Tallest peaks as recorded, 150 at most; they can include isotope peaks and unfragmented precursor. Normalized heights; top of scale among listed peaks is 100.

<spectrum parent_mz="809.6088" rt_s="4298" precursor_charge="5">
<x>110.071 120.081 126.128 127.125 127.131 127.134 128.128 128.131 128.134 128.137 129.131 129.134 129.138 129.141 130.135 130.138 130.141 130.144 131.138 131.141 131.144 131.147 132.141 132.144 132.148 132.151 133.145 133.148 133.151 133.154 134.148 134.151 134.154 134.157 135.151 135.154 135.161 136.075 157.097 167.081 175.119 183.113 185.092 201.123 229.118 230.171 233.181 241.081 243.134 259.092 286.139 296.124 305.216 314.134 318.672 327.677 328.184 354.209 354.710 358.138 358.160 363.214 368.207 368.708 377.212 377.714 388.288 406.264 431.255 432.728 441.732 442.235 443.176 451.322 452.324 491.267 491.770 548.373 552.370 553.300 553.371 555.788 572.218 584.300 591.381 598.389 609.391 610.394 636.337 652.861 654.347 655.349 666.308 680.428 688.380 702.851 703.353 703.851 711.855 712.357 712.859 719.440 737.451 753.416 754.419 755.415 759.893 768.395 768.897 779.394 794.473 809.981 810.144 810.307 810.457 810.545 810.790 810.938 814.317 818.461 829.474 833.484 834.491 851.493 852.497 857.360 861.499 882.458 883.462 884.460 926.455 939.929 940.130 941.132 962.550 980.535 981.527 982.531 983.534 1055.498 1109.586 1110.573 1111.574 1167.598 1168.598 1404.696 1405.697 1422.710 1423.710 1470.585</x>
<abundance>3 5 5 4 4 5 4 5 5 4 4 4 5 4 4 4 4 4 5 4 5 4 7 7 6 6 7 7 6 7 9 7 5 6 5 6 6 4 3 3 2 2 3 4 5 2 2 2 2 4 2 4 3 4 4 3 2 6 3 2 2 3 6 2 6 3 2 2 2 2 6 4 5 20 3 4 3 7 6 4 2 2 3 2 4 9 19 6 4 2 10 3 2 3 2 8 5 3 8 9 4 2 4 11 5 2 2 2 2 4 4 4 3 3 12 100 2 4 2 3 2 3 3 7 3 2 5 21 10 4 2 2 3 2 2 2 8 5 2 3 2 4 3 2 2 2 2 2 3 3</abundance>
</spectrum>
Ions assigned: 451.32 = y1, 552.37 = y2, 609.39 = y3, 680.43 = y4, 737.45 = y5, 794.47 = y6, 851.49 = y7, 980.54 = y8, 1109.59 = y9, 1422.71 = y12, 711.86 = y12²⁺, 768.40 = y13²⁺, 406.26 = b1, 553.30 = b2, 654.35 = b3, 753.42 = b4, 882.46 = b5, 981.53 = b6, 1110.57 = b7, 1167.60 = b8, 591.38 = y3-H2O, 719.44 = y5-H2O, 833.48 = y7-H2O, 1404.70 = y12-H2O, 702.85 = y12-H2O²⁺, 759.89 = y13-NH3²⁺, 636.34 = b3-H2O, 818.46 = b5-CH4SO, 157.10 = internal PS-CO, 167.08 = internal PS-H2O, 183.11 = internal TV-H2O, 185.09 = internal PS, 201.12 = internal TV, 229.12 = internal VE, 241.08 = internal EE-H2O, 243.13 = internal LE, 259.09 = internal EE, 286.14 = internal VEG, 296.12 = internal PSE-H2O, 314.13 = internal PSE, 358.14 = internal NDQ, 358.16 = internal EVE, 443.18 = internal PSEE, 572.22 = internal PSEEE, 305.22 = intact tag, 126.13 = tag reporter, 127.13 = tag reporter, 127.13 = tag reporter, 127.13 = tag reporter, 128.13 = tag reporter, 128.13 = tag reporter, 128.13 = tag reporter, 128.14 = tag reporter, 129.13 = tag reporter, 129.13 = tag reporter, 129.14 = tag reporter, 129.14 = tag reporter, 130.14 = tag reporter, 130.14 = tag reporter, 130.14 = tag reporter, 130.14 = tag reporter, 131.14 = tag reporter, 131.14 = tag reporter, 131.14 = tag reporter, 131.15 = tag reporter, 132.14 = tag reporter, 132.14 = tag reporter, 132.15 = tag reporter, 132.15 = tag reporter, 133.15 = tag reporter, 133.15 = tag reporter, 133.15 = tag reporter, 133.15 = tag reporter, 134.15 = tag reporter, 134.15 = tag reporter, 134.15 = tag reporter, 134.16 = tag reporter, 135.15 = tag reporter, 135.15 = tag reporter, 135.16 = tag reporter, 452.32 = y1 iso1, 553.37 = y2 iso1, 610.39 = y3 iso1, 655.35 = b3 iso1, 703.35 = y12-H2O²⁺ iso1, 703.85 = y12-H2O²⁺ iso2, 712.36 = y12²⁺ iso1, 712.86 = y12²⁺ iso2, 754.42 = b4 iso1, 768.90 = y13²⁺ iso1, 834.49 = y7-H2O iso1, 852.50 = y7 iso1, 883.46 = b5 iso1, 884.46 = b5 iso2, 982.53 = b6 iso1, 983.53 = b6 iso2, 1111.57 = b7 iso1, 1168.60 = b8 iso1, 1405.70 = y12-H2O iso1, 1423.71 = y12 iso1
Interpretation: (tmtpro)-TM(ox)TVEVEGSTVNDQQLEEVVLPSEEEGGGAGTK(tmtpro)
Probability: 99%
Modified residues: a TMTpro tag on the N-terminus, oxidation on M2 and a TMTpro tag on K33
Intensity explained: 64%
Protein's organism: Homo sapiens
Order taken from the database: S9-V20, P22-E24

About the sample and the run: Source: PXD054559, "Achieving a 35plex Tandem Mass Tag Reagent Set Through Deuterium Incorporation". Material from Homo sapiens was analysed. Recorded for this sample: material: cells. Digestion was done with trypsin. How were the ions fragmented? By HCD.